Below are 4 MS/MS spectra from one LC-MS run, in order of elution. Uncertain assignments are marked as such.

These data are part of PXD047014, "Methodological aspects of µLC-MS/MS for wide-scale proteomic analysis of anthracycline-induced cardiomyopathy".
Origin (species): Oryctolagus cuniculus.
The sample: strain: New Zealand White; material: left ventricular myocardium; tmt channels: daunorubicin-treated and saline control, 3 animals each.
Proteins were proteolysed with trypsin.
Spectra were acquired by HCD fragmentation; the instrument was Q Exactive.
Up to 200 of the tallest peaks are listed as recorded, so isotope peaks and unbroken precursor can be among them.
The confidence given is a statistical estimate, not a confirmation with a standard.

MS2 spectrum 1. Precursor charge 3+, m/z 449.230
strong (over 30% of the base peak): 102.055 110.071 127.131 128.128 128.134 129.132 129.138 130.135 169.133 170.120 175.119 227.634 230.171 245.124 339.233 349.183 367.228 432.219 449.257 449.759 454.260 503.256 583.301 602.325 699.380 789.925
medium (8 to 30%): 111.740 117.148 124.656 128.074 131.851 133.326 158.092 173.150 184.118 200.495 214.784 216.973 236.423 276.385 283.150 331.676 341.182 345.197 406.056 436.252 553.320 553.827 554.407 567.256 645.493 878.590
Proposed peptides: {"(tmt)-HSEPVAM(ox)SSR": 0.98}
Formula: C52[13C]4H93N16[15N]O19S
Backbone bonds with an ion: 6 of 9
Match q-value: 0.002
Residues whose order the peaks leave open: P4-V5, A6-M7
Peak assignments:
- 102.055: Imm-E
- 110.071: Imm-H
- 127.131: reporter ion
- 128.128: reporter ion
- 128.134: reporter ion
- 129.132: reporter ion
- 129.138: reporter ion
- 130.135: reporter ion
- 158.092: y(1)-NH3
- 175.119: y(1)
- 184.118: b(1)^2
- 227.634: b(2)^2
- 230.171: intact tag
- 245.124: y(2)-NH3
- 283.150: b(3)-H2O^2
- 331.676: b(4)-H2O^2
- 339.233: a(1)
- 349.183: y(3)
- 367.228: b(1)
- 432.219: y(4)-CH4SO
- 436.252: b(2)-H2O
- 454.260: b(2)
- 503.256: y(5)-CH4SO
- 567.256: y(5)
- 583.301: b(3)
- 602.325: y(6)-CH4SO
- 699.380: y(7)-CH4SO

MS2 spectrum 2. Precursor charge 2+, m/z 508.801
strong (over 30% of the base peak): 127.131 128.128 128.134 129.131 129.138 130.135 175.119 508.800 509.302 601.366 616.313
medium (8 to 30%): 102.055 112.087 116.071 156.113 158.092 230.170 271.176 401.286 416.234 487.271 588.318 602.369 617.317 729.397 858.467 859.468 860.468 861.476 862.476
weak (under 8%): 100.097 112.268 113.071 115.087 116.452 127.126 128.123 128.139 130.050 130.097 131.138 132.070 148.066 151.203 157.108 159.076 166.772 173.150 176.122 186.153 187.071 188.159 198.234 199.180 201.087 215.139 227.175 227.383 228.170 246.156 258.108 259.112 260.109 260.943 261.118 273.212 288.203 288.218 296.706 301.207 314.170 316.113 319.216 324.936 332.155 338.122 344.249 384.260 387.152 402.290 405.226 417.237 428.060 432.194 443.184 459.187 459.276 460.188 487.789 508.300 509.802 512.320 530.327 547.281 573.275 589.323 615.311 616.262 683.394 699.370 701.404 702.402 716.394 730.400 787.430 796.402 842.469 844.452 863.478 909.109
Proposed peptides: {"(tmt)-ADAEILR": 0.99}
Formula: C41[13C]4H78N11[15N]O14
Backbone bonds with an ion: 6 of 6
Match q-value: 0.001
Residues whose order the peaks leave open: none
Peak assignments:
- 102.055: Imm-E
- 112.087: Imm-R-NH3
- 127.126: reporter ion
- 127.131: reporter ion
- 128.123: reporter ion
- 128.128: reporter ion
- 128.134: reporter ion
- 128.139: reporter ion
- 129.131: reporter ion
- 129.138: reporter ion
- 130.135: reporter ion
- 131.138: reporter ion
- 157.108: y(1)-H2O
- 158.092: y(1)-NH3
- 159.076: internal-DA-CO
- 175.119: y(1)
- 176.122: y(1)+i
- 187.071: internal-DA
- 199.180: internal-IL-CO
- 201.087: internal-AE
- 227.175: internal-IL
- 230.170: intact tag
- 271.176: y(2)-NH3
- 273.212: a(1)
- 288.203: y(2)
- 301.207: b(1)
- 314.170: internal-AEI
- 316.113: internal-DAE
- 384.260: y(3)-NH3
- 401.286: y(3)
- 402.290: y(3)+i
- 416.234: b(2)
- 417.237: b(2)+i
- 459.276: a(3)
- 487.271: b(3)
- 508.800: parent^2
- 509.302: parent^2+i
- 509.802: parent^2+2i
- 512.320: y(4)-H2O
- 530.327: y(4)
- 588.318: a(4)
- 589.323: a(4)+i
- 601.366: y(5)
- 602.369: y(5)+i
- 616.313: b(4)
- 617.317: b(4)+i
- 699.370: y(6)-NH3
- 701.404: a(5)
- 702.402: a(5)+i
- 716.394: y(6)
- 729.397: b(5)
- 730.400: b(5)+i

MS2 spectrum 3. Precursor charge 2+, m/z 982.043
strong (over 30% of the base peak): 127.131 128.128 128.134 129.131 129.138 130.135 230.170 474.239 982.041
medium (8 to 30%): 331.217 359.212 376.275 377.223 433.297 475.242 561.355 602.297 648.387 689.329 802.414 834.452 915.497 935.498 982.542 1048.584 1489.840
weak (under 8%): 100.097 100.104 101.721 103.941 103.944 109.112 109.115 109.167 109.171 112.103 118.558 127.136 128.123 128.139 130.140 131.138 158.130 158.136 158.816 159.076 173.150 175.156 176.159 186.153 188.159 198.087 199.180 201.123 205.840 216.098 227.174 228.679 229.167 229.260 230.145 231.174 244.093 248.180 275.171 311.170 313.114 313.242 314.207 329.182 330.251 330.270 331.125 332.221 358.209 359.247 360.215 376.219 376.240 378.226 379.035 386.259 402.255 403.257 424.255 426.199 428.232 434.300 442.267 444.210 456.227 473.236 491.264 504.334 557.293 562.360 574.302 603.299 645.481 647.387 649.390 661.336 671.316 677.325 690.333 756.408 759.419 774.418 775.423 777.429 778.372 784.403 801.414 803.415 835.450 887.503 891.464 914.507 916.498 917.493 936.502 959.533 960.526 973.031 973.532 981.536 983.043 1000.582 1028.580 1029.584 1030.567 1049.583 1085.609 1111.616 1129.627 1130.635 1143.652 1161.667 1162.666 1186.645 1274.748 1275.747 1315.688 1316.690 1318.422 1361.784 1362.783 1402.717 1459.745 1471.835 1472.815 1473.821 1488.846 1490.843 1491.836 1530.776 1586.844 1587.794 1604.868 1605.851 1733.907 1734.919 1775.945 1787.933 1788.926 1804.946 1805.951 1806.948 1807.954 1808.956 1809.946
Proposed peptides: {"(tmt)-EDLQSLLGNTLFIDR": 0.70}
Peak assignments:
- 127.131: reporter ion
- 127.136: reporter ion
- 128.123: reporter ion
- 128.128: reporter ion
- 128.134: reporter ion
- 128.139: reporter ion
- 129.131: reporter ion
- 129.138: reporter ion
- 130.135: reporter ion
- 130.140: reporter ion
- 131.138: reporter ion
- 198.087: internal-QS-H2O
- 199.180: internal-LL-CO
- 201.123: internal-SL
- 216.098: internal-QS
- 227.174: internal-LL
- 230.170: intact tag
- 231.174: intact tag+i
- 311.170: internal-LQS-H2O
- 314.207: internal-SLL
- 329.182: internal-LQS
- 331.217: a(1)
- 332.221: a(1)+i
- 359.212: b(1)
- 360.215: b(1)+i
- 442.267: internal-LQSL
- 444.210: internal-DLQS
- 456.227: b(2)-H2O
- 474.239: b(2)
- 475.242: b(2)+i
- 774.418: a(5)
- 775.423: a(5)+i
- 784.403: b(5)-H2O
- 802.414: b(5)
- 803.415: b(5)+i
- 887.503: a(6)
- 915.497: b(6)
- 916.498: b(6)+i
- 935.498: y(8)
- 936.502: y(8)+i
- 973.031: parent-H2O^2
- 973.532: parent-H2O^2+i
- 982.041: parent^2
- 982.542: parent^2+i
- 983.043: parent^2+2i
- 1000.582: a(7)
- 1028.580: b(7)
- 1029.584: b(7)+i
- 1030.567: y(9)-H2O
- 1048.584: y(9)
- 1049.583: y(9)+i
- 1085.609: b(8)
- 1143.652: y(10)-H2O
- 1161.667: y(10)
- 1162.666: y(10)+i
- 1471.835: y(13)-H2O
- 1472.815: y(13)-NH3
- 1473.821: y(13)-NH3+i
- 1489.840: y(13)
- 1490.843: y(13)+i
- 1491.836: y(13)+2i
- 1586.844: y(14)-H2O
- 1604.868: y(14)

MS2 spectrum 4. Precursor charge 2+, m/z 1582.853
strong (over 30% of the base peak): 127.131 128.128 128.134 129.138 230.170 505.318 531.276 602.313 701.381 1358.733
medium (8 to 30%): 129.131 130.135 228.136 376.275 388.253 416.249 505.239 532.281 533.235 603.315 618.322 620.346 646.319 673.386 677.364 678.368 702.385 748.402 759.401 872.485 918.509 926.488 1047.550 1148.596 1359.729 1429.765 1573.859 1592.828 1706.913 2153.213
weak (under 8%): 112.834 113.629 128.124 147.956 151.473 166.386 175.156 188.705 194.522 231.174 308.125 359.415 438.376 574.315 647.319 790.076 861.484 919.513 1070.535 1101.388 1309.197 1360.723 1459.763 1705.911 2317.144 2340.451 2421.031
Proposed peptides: {"(tmt)-WDAVPGASGYLILYAPLTEGLAGDEK(tmt)": 0.99}
Formula: C141[13C]8H228N30[15N]2O43
Backbone bonds with an ion: 19 of 25
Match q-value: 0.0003
Residues whose order the peaks leave open: P5-A7, S8-G9, Y10-I12, P16-L17
Peak assignments:
- 127.131: reporter ion
- 128.124: reporter ion
- 128.128: reporter ion
- 128.134: reporter ion
- 129.131: reporter ion
- 129.138: reporter ion
- 130.135: reporter ion
- 230.170: intact tag
- 231.174: intact tag+i
- 308.125: internal-SGY
- 376.275: y(1)
- 388.253: a(1)
- 416.249: b(1)
- 505.318: y(2)
- 531.276: b(2)
- 532.281: b(2)+i
- 533.235: internal-PGASGY
- 574.315: a(3)
- 602.313: b(3)
- 603.315: b(3)+i
- 620.346: y(3)
- 673.386: a(4)
- 677.364: y(4)
- 678.368: y(4)+i
- 701.381: b(4)
- 702.385: b(4)+i
- 748.402: y(5)
- 861.484: y(6)
- 918.509: y(7)
- 919.513: y(7)+i
- 926.488: b(7)
- 1047.550: y(8)
- 1070.535: b(9)
- 1148.596: y(9)
- 1309.197: y(24)-NH3^2
- 1358.733: y(11)
- 1359.729: y(11)+i
- 1360.723: y(11)+2i
- 1429.765: y(12)
- 1459.763: b(12)
- 1592.828: y(13)
- 1705.911: y(14)
- 1706.913: y(14)+i